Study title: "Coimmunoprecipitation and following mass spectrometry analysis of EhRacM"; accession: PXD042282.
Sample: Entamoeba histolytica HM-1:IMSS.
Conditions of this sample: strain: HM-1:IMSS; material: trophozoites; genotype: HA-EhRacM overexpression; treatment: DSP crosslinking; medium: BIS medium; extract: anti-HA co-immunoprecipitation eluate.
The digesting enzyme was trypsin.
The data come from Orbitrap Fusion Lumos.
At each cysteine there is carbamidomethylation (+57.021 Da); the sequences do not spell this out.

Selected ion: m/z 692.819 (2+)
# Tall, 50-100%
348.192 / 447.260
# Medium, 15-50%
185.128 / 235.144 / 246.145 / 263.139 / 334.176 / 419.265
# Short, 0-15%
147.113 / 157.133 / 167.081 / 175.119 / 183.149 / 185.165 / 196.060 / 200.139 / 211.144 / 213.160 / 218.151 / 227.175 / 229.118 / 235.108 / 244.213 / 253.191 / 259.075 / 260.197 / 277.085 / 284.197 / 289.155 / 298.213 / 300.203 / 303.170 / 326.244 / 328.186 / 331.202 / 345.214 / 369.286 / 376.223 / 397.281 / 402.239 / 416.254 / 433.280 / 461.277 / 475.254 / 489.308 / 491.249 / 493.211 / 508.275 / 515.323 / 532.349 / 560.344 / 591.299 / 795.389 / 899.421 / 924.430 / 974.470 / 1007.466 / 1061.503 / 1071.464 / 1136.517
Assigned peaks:
  147.113 y(1)
  260.197 y(2)
  591.299 y(5)
  795.389 y(7)
  924.430 y(8)
  1071.464 y(9)
  185.128 b(2)
  1007.466 y(9)-CH4SO
  1136.517 y(10)-CH4SO
  157.133 a(2)
Proposed peptide: ALEM(ox)EGFTDDLK
Posterior probability: 0.90
Modifications: oxidation on M4 | Theoretical neutral mass: 1383.6228 Da | Share of listed intensity explained: 10% | Bonds covered: 7 of 11 | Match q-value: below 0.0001 | From protein: Hydroxylamine reductase, putative (EHI_004600, A0A8U0WP49) | Species: Entamoeba histolytica | Residues whose order the peaks leave open: A1-L2, G6-F7, T8-D10